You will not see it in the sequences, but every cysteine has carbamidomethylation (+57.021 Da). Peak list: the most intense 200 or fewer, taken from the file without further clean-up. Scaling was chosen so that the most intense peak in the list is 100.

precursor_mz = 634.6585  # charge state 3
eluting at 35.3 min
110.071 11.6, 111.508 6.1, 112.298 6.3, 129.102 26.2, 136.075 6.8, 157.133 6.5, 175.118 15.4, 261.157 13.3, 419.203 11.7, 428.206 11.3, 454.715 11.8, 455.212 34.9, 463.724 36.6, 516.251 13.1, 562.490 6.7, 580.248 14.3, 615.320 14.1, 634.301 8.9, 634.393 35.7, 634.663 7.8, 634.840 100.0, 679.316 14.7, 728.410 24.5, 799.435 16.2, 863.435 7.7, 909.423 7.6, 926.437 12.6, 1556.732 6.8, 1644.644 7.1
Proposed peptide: QAQRQENALAIVNSGM(+15.99)R
Conf.: 90%
Other possibilities: none
PTMs: oxidation on M16
Theoretical neutral mass: 1900.9537 Da
Share of listed intensity explained: 43%
Cleavages seen: 6 of 16
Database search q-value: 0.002
Organism: Homo sapiens
Peak assignments: 463.724 is b8^2; 455.212 is b8-NH3^2; 799.435 is y8-CH4SO; 175.118 is y1; 679.316 is y6; 580.248 is y5; 615.320 is y6-CH4SO; 516.251 is y5-CH4SO; 926.437 is b8; 454.715 is b8-H2O^2; 419.203 is b7-H2O^2; 428.206 is b7^2; 863.435 is y8

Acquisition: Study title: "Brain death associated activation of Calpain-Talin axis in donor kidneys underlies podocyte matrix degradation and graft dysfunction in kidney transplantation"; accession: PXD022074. Sample origin: Homo sapiens. Sample details: run type: fraction series; material: kidney cortex biopsy, pooled; fraction: gel slice 06. Proteolysis: trypsin. Analysis was carried out on Q Exactive HF.